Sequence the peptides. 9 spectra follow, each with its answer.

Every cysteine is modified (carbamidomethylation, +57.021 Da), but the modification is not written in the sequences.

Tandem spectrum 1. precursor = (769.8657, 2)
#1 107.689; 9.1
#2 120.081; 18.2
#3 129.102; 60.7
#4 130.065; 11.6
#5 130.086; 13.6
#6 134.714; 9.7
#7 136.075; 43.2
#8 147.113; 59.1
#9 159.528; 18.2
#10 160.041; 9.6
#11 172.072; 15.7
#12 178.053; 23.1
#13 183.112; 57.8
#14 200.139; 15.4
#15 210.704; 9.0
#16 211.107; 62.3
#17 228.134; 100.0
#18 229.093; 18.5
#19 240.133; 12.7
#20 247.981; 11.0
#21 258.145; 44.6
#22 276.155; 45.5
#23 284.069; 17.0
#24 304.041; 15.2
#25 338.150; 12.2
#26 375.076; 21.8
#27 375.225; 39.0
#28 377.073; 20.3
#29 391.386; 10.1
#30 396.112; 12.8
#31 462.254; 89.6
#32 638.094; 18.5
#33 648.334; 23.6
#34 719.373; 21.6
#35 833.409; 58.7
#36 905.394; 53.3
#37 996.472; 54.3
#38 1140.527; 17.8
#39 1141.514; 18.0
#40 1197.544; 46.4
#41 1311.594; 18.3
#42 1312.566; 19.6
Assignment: LNNGGSYNAWSVEK
ID confidence: confident
Fragment matches: y1-18 (129.102), y1-17 (130.086), imm Y (136.075), y1 (147.113), int(NG) (172.072), a2 (200.139), b2-17 (211.107), b2 (228.134), int(NN) (229.093), y2-18 (258.145), y2 (276.155), y3 (375.225), y4 (462.254), y5 (648.334), y6 (719.373), y7 (833.409), y8 (996.472), y10 (1140.527), y11 (1197.544), y12 (1311.594)

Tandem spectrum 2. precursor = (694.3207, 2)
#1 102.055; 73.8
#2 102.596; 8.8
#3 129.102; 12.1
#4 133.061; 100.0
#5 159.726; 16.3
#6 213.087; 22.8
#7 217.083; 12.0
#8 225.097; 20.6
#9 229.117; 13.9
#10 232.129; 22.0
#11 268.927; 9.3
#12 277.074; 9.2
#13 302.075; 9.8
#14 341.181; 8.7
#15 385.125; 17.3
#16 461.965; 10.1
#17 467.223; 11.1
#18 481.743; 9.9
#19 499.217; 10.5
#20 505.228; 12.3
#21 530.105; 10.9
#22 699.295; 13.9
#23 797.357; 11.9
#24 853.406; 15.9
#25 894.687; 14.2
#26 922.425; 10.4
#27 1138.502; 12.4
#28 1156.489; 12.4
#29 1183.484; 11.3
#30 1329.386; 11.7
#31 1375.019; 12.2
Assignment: ISHELDSASSEVN
ID confidence: fairly confident
Fragment matches: imm E (102.055), y1 (133.061), y2 (232.129), b4 (467.223), b10-18^2 (505.228), b8 (853.406), b9-18 (922.425), b11-18 (1138.502)

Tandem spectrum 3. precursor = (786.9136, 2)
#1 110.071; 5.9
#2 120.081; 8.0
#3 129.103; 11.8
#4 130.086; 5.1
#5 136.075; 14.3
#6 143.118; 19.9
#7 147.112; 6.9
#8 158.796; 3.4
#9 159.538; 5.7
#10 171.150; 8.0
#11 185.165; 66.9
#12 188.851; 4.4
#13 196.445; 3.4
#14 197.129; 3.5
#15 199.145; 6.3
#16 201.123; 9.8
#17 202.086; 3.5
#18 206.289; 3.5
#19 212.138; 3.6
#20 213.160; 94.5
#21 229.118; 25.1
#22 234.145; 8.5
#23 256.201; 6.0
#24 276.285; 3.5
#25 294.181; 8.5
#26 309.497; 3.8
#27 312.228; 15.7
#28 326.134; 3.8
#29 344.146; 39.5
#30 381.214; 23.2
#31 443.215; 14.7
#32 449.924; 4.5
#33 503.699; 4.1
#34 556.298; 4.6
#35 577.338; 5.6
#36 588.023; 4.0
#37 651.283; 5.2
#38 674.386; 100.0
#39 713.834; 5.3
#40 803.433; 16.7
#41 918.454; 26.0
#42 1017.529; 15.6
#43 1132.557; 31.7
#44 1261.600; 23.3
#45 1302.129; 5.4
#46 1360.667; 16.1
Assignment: IVVEDVDEPPVFSK
ID confidence: confident
Fragment matches: imm F (120.081), y1-18 (129.103), y1-17 (130.086), y1 (147.112), int(VV-28) (171.150), a2 (185.165), int(PV) (197.129), int(VV) (199.145), int(VE-28) (201.123), b2 (213.160), int(VE) (229.118), y2 (234.145), int(PPV) (294.181), b3 (312.228), int(VED-18) (326.134), int(VED) (344.146), y3 (381.214), int(VVED) (443.215), b5 (556.298), y5 (577.338), y6 (674.386), y7 (803.433), y8 (918.454), y9 (1017.529), y10 (1132.557), y11 (1261.600), y12 (1360.667)

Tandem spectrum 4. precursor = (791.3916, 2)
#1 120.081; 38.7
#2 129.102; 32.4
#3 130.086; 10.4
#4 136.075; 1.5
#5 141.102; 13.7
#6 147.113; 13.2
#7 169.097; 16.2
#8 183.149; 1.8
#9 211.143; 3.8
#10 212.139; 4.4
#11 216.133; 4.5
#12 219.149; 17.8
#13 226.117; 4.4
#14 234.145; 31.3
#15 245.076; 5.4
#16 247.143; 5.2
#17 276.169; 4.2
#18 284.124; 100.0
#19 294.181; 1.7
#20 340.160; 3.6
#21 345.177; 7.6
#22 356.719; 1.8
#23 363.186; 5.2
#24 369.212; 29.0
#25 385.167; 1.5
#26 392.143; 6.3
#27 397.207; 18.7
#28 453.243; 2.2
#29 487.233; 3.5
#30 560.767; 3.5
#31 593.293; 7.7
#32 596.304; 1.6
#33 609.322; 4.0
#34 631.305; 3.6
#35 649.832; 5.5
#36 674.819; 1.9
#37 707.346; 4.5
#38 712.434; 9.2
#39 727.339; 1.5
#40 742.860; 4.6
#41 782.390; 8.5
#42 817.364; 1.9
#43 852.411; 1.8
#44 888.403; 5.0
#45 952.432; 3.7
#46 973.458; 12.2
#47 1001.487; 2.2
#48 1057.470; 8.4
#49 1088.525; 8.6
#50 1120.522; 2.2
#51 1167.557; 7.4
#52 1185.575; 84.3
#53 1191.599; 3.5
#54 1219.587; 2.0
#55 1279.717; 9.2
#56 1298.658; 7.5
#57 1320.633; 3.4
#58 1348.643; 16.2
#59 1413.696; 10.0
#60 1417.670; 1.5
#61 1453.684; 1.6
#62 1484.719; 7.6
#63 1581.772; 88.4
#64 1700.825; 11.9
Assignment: (ac)-PGSLPLNAEACWPK
ID confidence: fairly confident
Fragment matches: y1-18 (129.102), y1-17 (130.086), y1 (147.113), a2 (169.097), b3 (284.124), a4 (369.212), b4 (397.207), y10^2 (593.293), int(PLNAEA) (596.304), y11^2 (649.832), prec-18^2 (782.390), y9 (1088.525), y10-18 (1167.557), y10 (1185.575), y11 (1298.658), b13-18 (1417.670), prec (1581.772)

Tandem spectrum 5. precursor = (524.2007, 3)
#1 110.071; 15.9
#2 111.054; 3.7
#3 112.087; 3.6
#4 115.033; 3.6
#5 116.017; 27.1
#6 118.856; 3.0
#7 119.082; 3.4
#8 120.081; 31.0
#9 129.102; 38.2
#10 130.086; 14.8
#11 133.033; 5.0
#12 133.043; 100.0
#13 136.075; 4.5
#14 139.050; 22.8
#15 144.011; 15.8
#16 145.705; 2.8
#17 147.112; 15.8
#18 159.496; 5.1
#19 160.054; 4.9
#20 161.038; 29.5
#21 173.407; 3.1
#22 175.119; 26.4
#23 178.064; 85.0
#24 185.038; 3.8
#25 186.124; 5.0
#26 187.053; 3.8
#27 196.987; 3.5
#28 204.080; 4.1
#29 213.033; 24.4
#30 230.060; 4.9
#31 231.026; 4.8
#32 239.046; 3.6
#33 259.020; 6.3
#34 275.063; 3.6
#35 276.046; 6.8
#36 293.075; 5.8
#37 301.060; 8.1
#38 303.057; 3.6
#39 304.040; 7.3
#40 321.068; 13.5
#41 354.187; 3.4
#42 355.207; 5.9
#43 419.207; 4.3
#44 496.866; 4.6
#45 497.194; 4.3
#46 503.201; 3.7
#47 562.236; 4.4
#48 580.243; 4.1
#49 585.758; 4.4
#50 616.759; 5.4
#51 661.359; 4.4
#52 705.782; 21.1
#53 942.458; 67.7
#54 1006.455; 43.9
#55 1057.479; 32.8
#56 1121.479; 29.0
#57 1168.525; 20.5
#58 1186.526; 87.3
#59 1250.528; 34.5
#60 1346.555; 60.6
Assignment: CCEDGMRENPM(ox)R
ID confidence: confident
Fragment matches: imm R-17 (112.087), a1 (133.043), y1 (175.119), a2 (293.075), b2-18 (303.057), b2 (321.068), y3-64 (355.207), y3 (419.207), y10-18^2 (616.759), y11^2 (705.782), y8-64 (942.458), y8 (1006.455), y9-64 (1057.479), y9 (1121.479), y10-64 (1186.526), y10 (1250.528), y11-64 (1346.555)

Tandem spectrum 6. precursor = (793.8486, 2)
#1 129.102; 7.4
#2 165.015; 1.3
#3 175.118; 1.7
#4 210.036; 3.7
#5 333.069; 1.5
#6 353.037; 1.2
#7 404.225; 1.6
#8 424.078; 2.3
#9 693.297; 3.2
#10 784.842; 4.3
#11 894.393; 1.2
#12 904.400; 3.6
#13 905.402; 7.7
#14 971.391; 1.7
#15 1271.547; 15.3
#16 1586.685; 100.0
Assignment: LSDSGRYDCEAASR
ID confidence: fairly confident
Fragment matches: y1 (175.118), y4 (404.225), y6 (693.297), prec-18^2 (784.842), b8 (894.393), y8 (971.391), y11 (1271.547), prec (1586.685)

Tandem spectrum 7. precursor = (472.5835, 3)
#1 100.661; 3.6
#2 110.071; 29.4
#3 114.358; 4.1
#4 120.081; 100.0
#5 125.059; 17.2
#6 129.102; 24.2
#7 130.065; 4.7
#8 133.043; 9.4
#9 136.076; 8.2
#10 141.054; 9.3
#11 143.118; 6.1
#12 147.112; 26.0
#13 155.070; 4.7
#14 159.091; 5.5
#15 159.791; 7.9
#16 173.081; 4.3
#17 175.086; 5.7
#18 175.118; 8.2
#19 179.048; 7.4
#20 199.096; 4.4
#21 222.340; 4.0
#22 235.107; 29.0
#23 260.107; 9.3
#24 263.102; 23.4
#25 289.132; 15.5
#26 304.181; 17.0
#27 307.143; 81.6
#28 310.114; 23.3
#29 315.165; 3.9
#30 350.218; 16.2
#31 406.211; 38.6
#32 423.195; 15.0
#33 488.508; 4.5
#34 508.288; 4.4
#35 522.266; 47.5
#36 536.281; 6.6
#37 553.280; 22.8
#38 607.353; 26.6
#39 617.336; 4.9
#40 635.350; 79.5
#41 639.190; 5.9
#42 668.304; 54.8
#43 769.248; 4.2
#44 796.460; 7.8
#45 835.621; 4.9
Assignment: VLHGDLIDFVCK
ID confidence: confident
Fragment matches: imm H (110.071), imm F (120.081), y1-18 (129.102), imm C(cam) (133.043), y1 (147.112), int(DF-28) (235.107), int(VC) (260.107), int(DF) (263.102), y2-18 (289.132), y2 (307.143), int(HGD) (310.114), b3 (350.218), y3 (406.211), int(LHGD) (423.195), b5 (522.266), y4 (553.280), a6 (607.353), b6-18 (617.336), b6 (635.350), y5 (668.304)

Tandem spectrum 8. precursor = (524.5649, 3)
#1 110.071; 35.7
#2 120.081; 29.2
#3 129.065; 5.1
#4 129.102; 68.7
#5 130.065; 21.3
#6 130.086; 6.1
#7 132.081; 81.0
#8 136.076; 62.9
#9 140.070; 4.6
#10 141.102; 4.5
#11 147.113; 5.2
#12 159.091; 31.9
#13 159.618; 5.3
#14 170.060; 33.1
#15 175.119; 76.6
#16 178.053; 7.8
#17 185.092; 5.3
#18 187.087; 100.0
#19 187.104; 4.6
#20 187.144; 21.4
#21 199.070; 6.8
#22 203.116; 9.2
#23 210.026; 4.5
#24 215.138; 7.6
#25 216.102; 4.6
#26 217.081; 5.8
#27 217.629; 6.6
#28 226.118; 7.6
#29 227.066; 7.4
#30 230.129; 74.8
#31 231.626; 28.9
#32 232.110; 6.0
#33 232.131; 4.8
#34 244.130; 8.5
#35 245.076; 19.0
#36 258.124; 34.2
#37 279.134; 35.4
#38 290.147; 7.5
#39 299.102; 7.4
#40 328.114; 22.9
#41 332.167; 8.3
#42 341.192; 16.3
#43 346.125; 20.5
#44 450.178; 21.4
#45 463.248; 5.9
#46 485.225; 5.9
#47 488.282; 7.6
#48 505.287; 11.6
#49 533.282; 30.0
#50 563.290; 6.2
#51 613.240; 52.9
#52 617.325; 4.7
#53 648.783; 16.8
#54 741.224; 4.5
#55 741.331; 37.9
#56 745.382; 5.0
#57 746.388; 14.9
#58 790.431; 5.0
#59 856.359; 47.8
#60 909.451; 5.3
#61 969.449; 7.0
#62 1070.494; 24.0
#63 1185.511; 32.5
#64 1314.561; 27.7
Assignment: AWEDTLDKYCDR
ID confidence: confident
Fragment matches: imm Y (136.076), imm W (159.091), y1 (175.119), int(TL-28) (187.144), int(TL) (215.138), y3-17^2 (217.081), int(ED-18) (227.066), a2 (230.129), int(DK) (244.130), int(ED) (245.076), b2 (258.124), y2 (290.147), int(EDT-18) (328.114), int(EDT) (346.125), y3 (450.178), y7^2 (485.225), y4 (613.240), y10-18^2 (648.783), y5 (741.331), y6 (856.359), y7 (969.449), y8 (1070.494), y9 (1185.511), y10 (1314.561)

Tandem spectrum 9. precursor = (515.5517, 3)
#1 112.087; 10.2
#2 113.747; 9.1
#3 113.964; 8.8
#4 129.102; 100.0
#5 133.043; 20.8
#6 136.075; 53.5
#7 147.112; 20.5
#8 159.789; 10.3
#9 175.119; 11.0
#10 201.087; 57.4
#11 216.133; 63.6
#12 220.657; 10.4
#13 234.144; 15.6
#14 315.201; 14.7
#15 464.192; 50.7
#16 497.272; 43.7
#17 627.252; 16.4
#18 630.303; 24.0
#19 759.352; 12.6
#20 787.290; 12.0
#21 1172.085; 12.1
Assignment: MNRLDQCYCER
ID confidence: confident
Fragment matches: imm R-17 (112.087), imm C(cam) (133.043), imm Y (136.075), y1 (175.119), y3 (464.192), y4 (627.252), b5 (630.303), y5 (787.290)

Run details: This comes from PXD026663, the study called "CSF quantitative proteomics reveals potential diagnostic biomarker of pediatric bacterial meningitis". The biological material was derived from Homo sapiens. The sample was digested using trypsin. The experiment used Q Exactive as its mass spectrometer. Note that fragments of known charge are reported as if singly charged.